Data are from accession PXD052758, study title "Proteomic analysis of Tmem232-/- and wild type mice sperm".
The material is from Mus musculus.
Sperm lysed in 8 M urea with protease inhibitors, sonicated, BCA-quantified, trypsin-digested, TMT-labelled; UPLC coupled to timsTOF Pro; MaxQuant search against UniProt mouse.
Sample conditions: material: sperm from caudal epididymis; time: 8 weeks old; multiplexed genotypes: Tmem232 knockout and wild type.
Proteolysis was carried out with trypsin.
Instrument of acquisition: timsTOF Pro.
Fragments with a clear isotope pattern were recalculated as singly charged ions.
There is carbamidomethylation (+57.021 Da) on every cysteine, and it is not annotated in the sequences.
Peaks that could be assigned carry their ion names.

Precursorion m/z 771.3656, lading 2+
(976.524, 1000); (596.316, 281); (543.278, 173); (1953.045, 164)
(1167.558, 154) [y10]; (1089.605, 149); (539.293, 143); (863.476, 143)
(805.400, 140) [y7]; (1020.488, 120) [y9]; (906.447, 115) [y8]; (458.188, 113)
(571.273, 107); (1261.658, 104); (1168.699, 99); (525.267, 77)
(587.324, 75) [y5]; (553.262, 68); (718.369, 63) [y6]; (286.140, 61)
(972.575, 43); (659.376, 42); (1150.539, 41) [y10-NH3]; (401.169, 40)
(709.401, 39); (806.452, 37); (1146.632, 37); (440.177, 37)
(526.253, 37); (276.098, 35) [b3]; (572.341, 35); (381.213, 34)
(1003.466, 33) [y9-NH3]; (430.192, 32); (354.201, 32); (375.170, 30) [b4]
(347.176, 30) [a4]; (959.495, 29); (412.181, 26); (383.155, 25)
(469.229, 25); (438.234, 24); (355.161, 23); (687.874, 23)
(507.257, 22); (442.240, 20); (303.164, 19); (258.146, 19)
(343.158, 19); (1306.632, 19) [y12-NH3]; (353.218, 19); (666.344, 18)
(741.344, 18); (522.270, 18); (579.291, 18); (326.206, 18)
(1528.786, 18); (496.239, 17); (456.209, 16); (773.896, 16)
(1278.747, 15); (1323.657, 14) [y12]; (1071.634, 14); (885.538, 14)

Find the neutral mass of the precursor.
1540.717 Da, obtained as 2 × (m/z − 1.00728).

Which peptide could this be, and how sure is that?
SMGVFNTSMGNLQR
Reliability: 99%